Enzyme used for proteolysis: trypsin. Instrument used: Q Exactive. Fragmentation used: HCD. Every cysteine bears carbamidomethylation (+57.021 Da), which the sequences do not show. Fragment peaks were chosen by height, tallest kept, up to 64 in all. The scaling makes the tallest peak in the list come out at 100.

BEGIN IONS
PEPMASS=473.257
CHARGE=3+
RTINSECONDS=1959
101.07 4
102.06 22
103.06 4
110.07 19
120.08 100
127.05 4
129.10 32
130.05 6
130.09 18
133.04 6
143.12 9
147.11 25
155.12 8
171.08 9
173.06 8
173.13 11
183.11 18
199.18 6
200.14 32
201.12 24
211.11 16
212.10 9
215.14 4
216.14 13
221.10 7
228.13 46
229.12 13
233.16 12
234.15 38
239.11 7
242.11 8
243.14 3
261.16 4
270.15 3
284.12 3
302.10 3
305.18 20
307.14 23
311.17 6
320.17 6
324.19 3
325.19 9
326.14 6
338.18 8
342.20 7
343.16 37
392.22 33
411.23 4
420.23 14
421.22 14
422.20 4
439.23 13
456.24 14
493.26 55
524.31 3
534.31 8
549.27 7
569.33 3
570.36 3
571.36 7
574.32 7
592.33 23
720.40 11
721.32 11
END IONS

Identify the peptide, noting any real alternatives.
1. NLDLLEGAVTSASK: 99%

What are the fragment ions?
y5 = 493.26, b2 = 228.13, y2 = 234.15, b3 = 343.16, y4 = 392.22, a2 = 200.14, y1-H2O = 129.10, y1 = 147.11, y6 = 592.33, imm. E = 102.06, y3 = 305.18, y1-NH3 = 130.09, b2-NH3 = 211.11, b4 = 456.24, y2-H2O = 216.14, LD internal = 229.12, y8 = 720.40, y6-H2O = 574.32, LDL internal = 342.20, b3-NH3 = 326.14, LE-CO internal = 215.14, LE internal = 243.14, b5 = 569.33
Probably co-isolated: SLHTLFGDELCK/3 at m/z 473.90, with b2 = 201.12, y2 = 307.14, b3 = 338.18, y3 = 420.23, b4 = 439.23, y4 = 549.27, y6 = 721.32